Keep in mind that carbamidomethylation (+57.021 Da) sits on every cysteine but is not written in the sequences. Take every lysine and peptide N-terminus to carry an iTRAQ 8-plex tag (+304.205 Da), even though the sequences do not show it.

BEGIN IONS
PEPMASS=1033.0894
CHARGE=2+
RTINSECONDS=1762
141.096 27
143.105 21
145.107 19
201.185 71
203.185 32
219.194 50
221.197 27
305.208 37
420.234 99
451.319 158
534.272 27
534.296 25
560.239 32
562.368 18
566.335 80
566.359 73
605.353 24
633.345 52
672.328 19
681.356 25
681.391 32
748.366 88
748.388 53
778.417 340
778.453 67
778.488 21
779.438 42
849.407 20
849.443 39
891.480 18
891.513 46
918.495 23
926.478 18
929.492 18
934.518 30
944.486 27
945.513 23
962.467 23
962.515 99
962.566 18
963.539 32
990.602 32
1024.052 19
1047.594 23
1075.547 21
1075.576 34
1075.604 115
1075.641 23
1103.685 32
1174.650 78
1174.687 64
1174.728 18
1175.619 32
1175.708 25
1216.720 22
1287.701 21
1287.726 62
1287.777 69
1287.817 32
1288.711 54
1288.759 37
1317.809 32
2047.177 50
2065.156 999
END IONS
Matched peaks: 420.234 [b1] | 451.319 [y1] | 566.335 [y2] | 605.353 [a3] | 633.345 [b3] | 748.388 [b4] | 778.417 [y4] | 891.513 [y5] | 944.486 [b6-H2O] | 962.515 [b6] | 1047.594 [a7] | 1075.604 [b7] | 1174.650 [b8] | 1287.726 [b9] | 1317.809 [y9] | 2065.156 [precursor]
Leading candidate: DNVDTLIVIPN(+0.98)DK - high
Mods: deamidation on N11
Chemical formula: C77[13C]14H153N21[15N]2O30
Calculated monoisotopic mass: 2064.1564 Da
Cleavages seen: 9 of 12
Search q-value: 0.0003
Residues the ladder does not order: N2-V3, T5-L6, P10-N11

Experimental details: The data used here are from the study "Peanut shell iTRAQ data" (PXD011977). The sample was taken from Arachis hypogaea. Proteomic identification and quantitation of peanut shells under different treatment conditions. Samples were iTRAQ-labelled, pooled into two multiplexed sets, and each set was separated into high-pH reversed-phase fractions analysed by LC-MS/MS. Sample details: run type: fraction series; material: shell; extract: high-pH reversed-phase peptide fraction; itraq channels: mixed treatment conditions. Digestion of the proteins employed trypsin. Spectra from TripleTOF 5600.